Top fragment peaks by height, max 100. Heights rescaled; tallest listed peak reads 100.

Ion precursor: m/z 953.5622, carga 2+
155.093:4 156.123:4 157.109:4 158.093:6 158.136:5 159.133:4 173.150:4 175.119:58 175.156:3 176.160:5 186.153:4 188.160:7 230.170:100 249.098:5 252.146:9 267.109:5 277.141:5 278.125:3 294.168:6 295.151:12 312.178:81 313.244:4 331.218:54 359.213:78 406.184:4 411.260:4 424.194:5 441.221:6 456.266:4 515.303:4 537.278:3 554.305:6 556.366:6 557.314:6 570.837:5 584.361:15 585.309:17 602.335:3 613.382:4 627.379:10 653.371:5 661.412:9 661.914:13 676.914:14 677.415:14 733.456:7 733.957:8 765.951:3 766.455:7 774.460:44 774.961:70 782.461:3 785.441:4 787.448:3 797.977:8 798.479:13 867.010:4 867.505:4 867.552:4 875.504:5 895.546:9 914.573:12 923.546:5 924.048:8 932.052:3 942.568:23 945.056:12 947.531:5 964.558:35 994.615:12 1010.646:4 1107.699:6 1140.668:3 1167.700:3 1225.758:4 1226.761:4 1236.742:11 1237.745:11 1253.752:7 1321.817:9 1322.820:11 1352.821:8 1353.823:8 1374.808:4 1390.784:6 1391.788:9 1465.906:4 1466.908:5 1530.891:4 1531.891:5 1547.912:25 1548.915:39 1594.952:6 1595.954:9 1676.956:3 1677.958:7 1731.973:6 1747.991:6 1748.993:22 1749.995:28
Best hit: [TMT6plex]-EPEK[TMT6plex]PTLVIEHR (0.99)
PTMs: a TMT 6/10/11-plex tag on the N-terminus and a TMT 6/10/11-plex tag on K4 | Formula: C80[13C]8H146N20[15N]2O24 | Calculated monoisotopic mass: 1905.1089 Da | Error: +0.5 ppm | Explained intensity: 80% | Bond coverage: 11 of 11 | Taxon: Drosophila melanogaster | Neutral mass: 1905.110 Da | Order not fixed by the main ion series: none
Annotated peaks: 157.109 -> y1-H2O, 158.093 -> y1-NH3, 175.119 -> y1, 230.170 -> cleaved tag, 249.098 -> int(EH-H2O), 267.109 -> int(EH), 294.168 -> y2-H2O, 295.151 -> y2-NH3, 312.178 -> y2, 331.218 -> a1, 359.213 -> b1, 411.260 -> int(PTLV), 424.194 -> y3-NH3, 441.221 -> y3, 456.266 -> b2, 537.278 -> y4-NH3, 554.305 -> y4, 556.366 -> int(K[TMT6plex]PT), 557.314 -> a3, 570.837 -> b6^2, 584.361 -> int(PEK[TMT6plex]), 585.309 -> b3, 627.379 -> b7^2, 653.371 -> y5, 661.412 -> y9^2, 661.914 -> y9^2 iso1, 676.914 -> b8^2, 677.415 -> b8^2 iso1, 733.456 -> b9^2, 733.957 -> b9^2 iso1, 765.951 -> y11-NH3^2, 766.455 -> y6, 774.460 -> y11^2, 774.961 -> y11^2 iso1, 782.461 -> int(PEK[TMT6plex]PT), 797.977 -> b10^2, 798.479 -> b10^2 iso1, 867.505 -> y7, 895.546 -> int(PEK[TMT6plex]PTL), 914.573 -> a4, 942.568 -> b4, 945.056 -> precursor-NH3^2, 947.531 -> y8-NH3, 964.558 -> y8, 1140.668 -> b6, 1225.758 -> a7, 1226.761 -> a7 iso1, 1253.752 -> b7, 1321.817 -> y9, 1322.820 -> y9 iso1, 1352.821 -> b8, 1353.823 -> b8 iso1, 1465.906 -> b9, 1466.908 -> b9 iso1, 1530.891 -> y11-NH3, 1531.891 -> y11-NH3 iso1, 1547.912 -> y11, 1548.915 -> y11 iso1, 1594.952 -> b10, 1595.954 -> b10 iso1

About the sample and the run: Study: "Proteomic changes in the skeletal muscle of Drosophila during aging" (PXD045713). The sample was prepared from Drosophila melanogaster. The digest was prepared with trypsin. Which instrument and fragmentation? Orbitrap Fusion and HCD.